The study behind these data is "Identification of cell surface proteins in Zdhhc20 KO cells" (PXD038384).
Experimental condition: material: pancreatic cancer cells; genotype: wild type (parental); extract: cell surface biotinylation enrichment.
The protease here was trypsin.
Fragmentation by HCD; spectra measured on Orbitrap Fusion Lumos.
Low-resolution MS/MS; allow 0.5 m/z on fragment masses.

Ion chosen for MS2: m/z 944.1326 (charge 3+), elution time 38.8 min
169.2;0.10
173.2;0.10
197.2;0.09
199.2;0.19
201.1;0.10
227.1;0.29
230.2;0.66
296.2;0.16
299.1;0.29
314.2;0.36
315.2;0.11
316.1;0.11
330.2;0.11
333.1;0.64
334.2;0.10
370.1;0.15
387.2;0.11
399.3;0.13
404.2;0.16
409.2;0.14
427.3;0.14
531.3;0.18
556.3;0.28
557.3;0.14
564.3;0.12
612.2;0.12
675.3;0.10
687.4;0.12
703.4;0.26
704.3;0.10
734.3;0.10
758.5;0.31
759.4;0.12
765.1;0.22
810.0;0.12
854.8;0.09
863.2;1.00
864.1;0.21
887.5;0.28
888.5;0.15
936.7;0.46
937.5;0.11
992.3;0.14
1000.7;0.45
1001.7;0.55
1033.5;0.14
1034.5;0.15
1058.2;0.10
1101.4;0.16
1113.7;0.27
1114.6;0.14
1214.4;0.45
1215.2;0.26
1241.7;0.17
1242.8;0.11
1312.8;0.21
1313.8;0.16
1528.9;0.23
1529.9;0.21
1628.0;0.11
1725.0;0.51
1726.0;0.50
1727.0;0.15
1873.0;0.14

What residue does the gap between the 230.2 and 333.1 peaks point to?
Difference 102.9, in line with cysteine (C) (residue mass 103.0).

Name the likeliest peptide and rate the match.
DNCAPESIEFPVSEAQILEARPLSSK
Match confidence: 99%

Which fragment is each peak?
531.3 y5; 687.4 y6; 758.5 y7; 887.5 y8; 1000.7 y9; 1113.7 y10; 1241.7 y11; 1312.8 y12; 1528.9 y14; 765.1 y14++; 1628.0 y15; 1725.0 y16; 863.2 y16++; 936.7 y17++; 1101.4 y20++; 1214.4 y22++; 810.0 y22+++; 230.2 b2; 333.1 b3; 404.2 b4; 387.2 b4-NH3; 612.2 b6-H2O; 759.4 y7 iso1; 888.5 y8 iso1; 1114.6 y10 iso1; 1242.8 y11 iso1; 1313.8 y12 iso1; 1529.9 y14 iso1; 1726.0 y16 iso1